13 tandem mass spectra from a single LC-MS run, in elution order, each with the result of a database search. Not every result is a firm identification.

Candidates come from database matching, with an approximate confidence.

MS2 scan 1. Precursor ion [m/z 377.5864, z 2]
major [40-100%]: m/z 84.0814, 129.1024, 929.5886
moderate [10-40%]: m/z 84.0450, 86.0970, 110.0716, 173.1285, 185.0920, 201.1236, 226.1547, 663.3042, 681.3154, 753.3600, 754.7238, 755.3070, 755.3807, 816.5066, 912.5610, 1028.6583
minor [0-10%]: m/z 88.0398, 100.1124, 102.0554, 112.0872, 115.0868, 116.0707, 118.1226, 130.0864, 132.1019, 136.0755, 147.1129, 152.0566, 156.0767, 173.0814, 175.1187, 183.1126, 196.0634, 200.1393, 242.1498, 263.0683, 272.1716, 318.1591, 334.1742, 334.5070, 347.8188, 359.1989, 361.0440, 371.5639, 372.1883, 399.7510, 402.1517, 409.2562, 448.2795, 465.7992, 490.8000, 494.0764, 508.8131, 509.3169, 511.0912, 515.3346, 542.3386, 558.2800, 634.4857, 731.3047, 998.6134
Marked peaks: none made
Peptide: unknown

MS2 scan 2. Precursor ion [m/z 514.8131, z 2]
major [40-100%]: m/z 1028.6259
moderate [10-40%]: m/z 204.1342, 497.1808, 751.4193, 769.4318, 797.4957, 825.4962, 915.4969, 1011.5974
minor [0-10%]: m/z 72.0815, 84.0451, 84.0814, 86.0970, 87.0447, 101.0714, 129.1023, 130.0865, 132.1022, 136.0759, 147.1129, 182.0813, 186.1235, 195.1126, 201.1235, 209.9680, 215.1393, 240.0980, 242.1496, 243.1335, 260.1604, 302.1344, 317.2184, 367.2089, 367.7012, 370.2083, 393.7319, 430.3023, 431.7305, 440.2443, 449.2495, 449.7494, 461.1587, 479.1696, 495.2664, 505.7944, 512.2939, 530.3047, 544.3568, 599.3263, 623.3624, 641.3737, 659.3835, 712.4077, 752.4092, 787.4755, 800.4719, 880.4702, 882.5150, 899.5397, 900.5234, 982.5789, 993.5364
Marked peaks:
ion	m/z
y1 +K	147.1129
y2 +G	204.1342
y3 +I	317.2184
y4 +I	430.3023
y8	900.5234
b5	599.3263
b6 +I	712.4077
b7 +I	825.4962
b8 +G	882.5150
y1-H2O	129.1023
y1-NH3	130.0865
y2-H2O	186.1235
a7	797.4957
E-H2O immonium	84.0451
K-NH3 immonium	84.0814
L/I immonium	86.0970
Peptide: KPMELIIGK - good, 90%
Chemical formula: C47H85N11O12S
Protein: AH receptor-interacting protein (AIP, O00170)
Protein positions: 58-66

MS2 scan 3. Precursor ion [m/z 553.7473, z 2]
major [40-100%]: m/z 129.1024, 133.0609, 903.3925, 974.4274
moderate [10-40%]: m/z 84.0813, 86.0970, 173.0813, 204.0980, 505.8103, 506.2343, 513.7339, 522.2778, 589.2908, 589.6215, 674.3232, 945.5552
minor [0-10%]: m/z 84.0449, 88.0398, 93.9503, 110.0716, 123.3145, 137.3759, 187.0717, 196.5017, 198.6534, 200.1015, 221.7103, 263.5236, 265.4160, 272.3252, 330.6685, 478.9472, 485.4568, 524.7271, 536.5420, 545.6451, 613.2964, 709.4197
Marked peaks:
ion	m/z
y1 +N	133.0609
y2 +A	204.0980
b4	506.2343
b6 +PA	674.3232
b9 +GGD	903.3925
b10 +A	974.4274
y2-NH3	187.0717
E-H2O immonium	84.0449
D immonium	88.0398
Peptide: GRYEPAGGDAN - good, 90%
Chemical formula: C45H67N15O18
Protein: Latent-transforming growth factor beta-binding protein 2 (LTBP2, Q14767)
Protein positions: 41-51

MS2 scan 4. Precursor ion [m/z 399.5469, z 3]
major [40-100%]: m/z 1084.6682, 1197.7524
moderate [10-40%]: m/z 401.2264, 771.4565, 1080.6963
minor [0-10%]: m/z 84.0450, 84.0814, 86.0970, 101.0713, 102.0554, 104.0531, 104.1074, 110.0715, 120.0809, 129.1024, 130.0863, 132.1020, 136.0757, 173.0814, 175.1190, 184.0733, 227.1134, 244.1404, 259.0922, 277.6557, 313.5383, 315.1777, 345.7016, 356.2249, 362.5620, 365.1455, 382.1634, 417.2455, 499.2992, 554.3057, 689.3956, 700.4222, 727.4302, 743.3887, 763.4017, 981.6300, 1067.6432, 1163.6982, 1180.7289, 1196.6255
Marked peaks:
ion	m/z
y1 +R	175.1190
y3 +LE	417.2455
y4 +H	554.3057
y4 2+	277.6557
b2 +SR	244.1404
b2-NH3	227.1134
precursor	1196.6255
E-H2O immonium	84.0450
L/I immonium	86.0970
E immonium	102.0554
H immonium	110.0715
Y immonium	136.0757
Peptide: SRHYVHLER - fair, 70%

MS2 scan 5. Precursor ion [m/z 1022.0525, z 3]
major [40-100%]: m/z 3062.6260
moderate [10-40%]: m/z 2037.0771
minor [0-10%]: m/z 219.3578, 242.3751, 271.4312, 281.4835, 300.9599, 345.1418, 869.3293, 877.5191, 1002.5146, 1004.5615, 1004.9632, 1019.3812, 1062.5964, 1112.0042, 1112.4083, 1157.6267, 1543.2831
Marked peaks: none made
Peptide: unknown

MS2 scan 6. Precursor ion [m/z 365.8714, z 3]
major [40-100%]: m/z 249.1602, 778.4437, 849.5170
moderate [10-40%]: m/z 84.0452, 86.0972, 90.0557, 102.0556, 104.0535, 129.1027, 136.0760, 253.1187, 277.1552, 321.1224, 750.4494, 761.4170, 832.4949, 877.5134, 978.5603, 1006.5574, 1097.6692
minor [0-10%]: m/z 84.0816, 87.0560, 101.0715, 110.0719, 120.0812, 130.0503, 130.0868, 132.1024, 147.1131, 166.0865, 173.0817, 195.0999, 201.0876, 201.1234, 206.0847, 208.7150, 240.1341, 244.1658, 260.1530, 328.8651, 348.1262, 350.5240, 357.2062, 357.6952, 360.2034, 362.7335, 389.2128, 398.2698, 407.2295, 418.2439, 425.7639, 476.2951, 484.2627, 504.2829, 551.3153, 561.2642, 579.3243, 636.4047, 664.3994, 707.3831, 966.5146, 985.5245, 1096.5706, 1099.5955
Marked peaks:
ion	m/z
y1 +A	90.0557
b4	551.3153
b5 +L	664.3994
b6 +N	778.4437
b7 +V	877.5134
b8 +E	1006.5574
y2-H2O	201.0876
b6-NH3	761.4170
a5	636.4047
a6	750.4494
a7	849.5170
a8	978.5603
precursor-NH3 3+	360.2034
E-H2O immonium	84.0452
L/I immonium	86.0972
N immonium	87.0560
E immonium	102.0556
H immonium	110.0719
Peptide: RRTHLNVEA - good, 90%
Chemical formula: C45H78N18O14
Protein: Krueppel-like factor 10 (KLF10, Q13118)
Protein positions: 187-195

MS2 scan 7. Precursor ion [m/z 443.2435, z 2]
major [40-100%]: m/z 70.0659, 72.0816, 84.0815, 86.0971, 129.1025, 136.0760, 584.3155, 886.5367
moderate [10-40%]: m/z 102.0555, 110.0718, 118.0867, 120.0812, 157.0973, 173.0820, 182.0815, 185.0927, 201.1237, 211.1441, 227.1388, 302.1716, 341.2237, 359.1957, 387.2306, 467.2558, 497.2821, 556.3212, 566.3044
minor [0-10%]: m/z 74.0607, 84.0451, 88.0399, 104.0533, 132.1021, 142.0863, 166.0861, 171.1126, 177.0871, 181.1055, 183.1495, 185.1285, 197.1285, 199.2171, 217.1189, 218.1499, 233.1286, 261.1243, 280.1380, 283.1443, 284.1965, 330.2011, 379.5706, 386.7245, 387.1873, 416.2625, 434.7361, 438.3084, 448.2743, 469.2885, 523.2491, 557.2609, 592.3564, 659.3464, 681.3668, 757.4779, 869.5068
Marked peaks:
ion	m/z
y1 +V	118.0867
y3 +PS	302.1716
b5	497.2821
b6 +S	584.3155
b7 +P	681.3668
b6-H2O	566.3044
a5	469.2885
a6	556.3212
precursor-NH3 2+	434.7361
P immonium	70.0659
V immonium	72.0816
Peptide: SRGPVSPSV - fair, 75%

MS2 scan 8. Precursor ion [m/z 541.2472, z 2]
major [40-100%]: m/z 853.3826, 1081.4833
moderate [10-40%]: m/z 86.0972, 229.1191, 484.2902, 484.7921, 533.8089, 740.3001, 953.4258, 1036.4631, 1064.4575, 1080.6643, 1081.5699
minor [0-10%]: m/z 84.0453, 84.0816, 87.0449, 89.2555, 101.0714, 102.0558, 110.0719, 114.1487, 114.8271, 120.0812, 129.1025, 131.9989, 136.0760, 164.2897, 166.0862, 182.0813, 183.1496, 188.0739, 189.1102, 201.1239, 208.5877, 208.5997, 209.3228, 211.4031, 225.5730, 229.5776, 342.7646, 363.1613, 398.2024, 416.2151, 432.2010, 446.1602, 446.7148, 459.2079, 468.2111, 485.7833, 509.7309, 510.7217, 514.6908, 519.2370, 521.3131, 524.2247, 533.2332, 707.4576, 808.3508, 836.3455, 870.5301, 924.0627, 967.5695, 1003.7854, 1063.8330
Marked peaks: none made
Peptide: none found

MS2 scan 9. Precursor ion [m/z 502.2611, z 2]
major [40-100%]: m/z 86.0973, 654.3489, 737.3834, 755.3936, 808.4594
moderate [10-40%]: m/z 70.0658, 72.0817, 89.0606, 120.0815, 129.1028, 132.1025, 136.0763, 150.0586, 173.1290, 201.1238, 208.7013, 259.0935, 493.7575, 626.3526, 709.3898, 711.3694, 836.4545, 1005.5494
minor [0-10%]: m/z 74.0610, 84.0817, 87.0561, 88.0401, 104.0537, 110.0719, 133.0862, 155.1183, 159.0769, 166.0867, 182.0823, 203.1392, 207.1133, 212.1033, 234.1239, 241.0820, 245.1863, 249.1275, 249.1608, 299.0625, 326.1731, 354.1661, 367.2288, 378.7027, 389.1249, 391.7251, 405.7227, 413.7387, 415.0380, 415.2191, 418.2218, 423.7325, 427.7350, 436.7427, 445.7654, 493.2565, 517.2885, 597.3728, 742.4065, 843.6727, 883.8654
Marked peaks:
ion	m/z
y1 +M	150.0586
y2 +V	249.1275
y6	742.4065
b3 +NFR	418.2218
b4 +V	517.2885
b5 +H	654.3489
b6 +T	755.3936
b7 2+ +V	427.7350
b6-H2O	737.3834
b7-H2O	836.4545
a1	87.0561
a2	234.1239
a5	626.3526
precursor-H2O 2+	493.2565
internal TV-CO	173.1290
internal TV	201.1238
V immonium	72.0817
T immonium	74.0610
M immonium	104.0537
H immonium	110.0719
F immonium	120.0815
Peptide: NFRVHTVM - good, 95%
Chemical formula: C44H70N14O11S
Protein: Interleukin enhancer-binding factor 2 (ILF2, Q12905)
Protein positions: 295-302

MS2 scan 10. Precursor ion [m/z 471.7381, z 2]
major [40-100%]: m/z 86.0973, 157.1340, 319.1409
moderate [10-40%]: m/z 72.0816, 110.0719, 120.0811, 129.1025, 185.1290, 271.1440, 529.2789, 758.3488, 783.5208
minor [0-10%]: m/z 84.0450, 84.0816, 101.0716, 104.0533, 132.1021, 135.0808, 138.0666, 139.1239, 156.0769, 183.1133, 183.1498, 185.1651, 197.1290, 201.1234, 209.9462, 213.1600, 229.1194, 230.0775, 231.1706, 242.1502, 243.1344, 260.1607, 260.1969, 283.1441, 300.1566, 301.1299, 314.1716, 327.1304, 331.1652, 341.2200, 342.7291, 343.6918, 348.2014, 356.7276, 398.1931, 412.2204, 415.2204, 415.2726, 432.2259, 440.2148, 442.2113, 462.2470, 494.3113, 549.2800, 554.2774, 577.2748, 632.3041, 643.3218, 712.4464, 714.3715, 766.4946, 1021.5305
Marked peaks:
ion	m/z
y2 +HY	319.1409
y3 +L	432.2259
y4 +P	529.2789
y5 +N	643.3218
y6 +D	758.3488
b2 +AI	185.1290
b3 +D	300.1566
y2-H2O	301.1299
a2	157.1340
internal ID-CO	201.1234
internal ID	229.1194
internal DN	230.0775
internal DNP	327.1304
internal PLH	348.2014
internal IDNP	440.2148
internal NPLH	462.2470
L/I immonium	86.0973
H immonium	110.0719
Peptide: AIDNPLHY - good, 90%
Chemical formula: C43H63N11O13
Protein: CCR4-NOT transcription complex subunit 1 (CNOT1, A5YKK6)
Protein positions: 94-101

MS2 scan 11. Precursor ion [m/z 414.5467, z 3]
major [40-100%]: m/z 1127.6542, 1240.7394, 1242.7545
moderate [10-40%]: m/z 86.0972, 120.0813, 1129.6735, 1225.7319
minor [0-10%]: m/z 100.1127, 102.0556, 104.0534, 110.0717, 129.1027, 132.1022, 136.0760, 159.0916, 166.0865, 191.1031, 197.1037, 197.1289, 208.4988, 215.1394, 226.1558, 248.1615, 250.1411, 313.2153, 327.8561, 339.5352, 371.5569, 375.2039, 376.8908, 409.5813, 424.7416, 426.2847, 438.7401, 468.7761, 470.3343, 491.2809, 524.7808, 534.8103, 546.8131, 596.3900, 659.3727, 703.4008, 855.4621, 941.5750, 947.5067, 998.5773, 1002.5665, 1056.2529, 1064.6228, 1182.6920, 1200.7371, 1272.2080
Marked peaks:
ion	m/z
y1 +F	166.0865
b4 2+	250.1411
b7 2+ +LTY	438.7401
b8 +A	947.5067
L/I immonium	86.0972
E immonium	102.0556
F immonium	120.0813
Y immonium	136.0760
Peptide: RRADLTYAEF - good, 85%
Chemical formula: C55H84N16O17
Protein: JmjC domain-containing protein 8 (JMJD8, Q96S16)
Protein positions: 47-56

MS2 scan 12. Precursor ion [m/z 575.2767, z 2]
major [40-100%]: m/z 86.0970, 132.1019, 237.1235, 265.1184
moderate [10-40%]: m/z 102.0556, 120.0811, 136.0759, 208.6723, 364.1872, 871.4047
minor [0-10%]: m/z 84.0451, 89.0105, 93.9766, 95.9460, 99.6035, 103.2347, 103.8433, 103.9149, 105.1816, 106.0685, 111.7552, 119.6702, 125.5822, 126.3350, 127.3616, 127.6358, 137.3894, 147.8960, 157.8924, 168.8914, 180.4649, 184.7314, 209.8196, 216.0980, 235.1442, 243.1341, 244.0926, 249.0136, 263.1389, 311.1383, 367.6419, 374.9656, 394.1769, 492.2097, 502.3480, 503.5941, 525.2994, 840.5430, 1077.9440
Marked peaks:
ion	m/z
y1 +L	132.1019
b2 +TY	265.1184
b3 +V	364.1872
y2-H2O	243.1341
b7-H2O	871.4047
a2	237.1235
internal TN	216.0980
internal YV-CO	235.1442
internal NE	244.0926
internal YV	263.1389
internal YF	311.1383
internal FTNE	492.2097
E-H2O immonium	84.0451
L/I immonium	86.0970
E immonium	102.0556
F immonium	120.0811
Y immonium	136.0759
Peptide: TYVYFTNEL - speculative, 35%

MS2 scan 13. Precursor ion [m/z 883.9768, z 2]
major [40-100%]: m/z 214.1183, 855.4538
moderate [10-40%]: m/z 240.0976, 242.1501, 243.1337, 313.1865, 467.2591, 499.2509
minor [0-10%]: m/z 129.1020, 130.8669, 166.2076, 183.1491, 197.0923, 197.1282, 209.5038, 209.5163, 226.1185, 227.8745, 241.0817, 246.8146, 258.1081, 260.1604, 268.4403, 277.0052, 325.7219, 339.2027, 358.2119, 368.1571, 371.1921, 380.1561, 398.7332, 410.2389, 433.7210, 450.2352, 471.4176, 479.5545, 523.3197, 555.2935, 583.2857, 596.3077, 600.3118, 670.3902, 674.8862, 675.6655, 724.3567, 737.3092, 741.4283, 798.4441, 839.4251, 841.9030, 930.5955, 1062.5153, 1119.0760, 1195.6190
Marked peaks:
ion	m/z
y2 +QL	260.1604
y7	855.4538
b2 +VN	214.1183
b3 +V	313.1865
b4 +P	410.2389
b5 +L	523.3197
b6 +F	670.3902
b7 +A	741.4283
b8 +G	798.4441
y2-H2O	242.1501
y2-NH3	243.1337
y3-H2O	371.1921
y4-H2O	499.2509
b2-NH3	197.0923
internal VP	197.1282
internal PQ	226.1185
internal QE-H2O	240.0976
internal QE	258.1081
internal PQL	339.2027
internal PLF	358.2119
internal PQLQ	467.2591
internal PLFAGN	600.3118
internal PQLQEQ	724.3567
Peptide: VNVPLFAGNPQLQEQL - firm, 99%
Chemical formula: C80H127N21O24
Protein: Ubiquilin-4 (UBQLN4, Q9NRR5)
Protein positions: 425-440

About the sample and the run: The biological source of the sample is Homo sapiens. Sample details: material: lung tumor tissue; clinical group: non-small cell lung carcinoma; extract: MHC class I immunoprecipitation (W6/32), eluted peptides. No protease step here; the peptides were measured undigested. The mass spectrometer used for acquisition was orbitrap.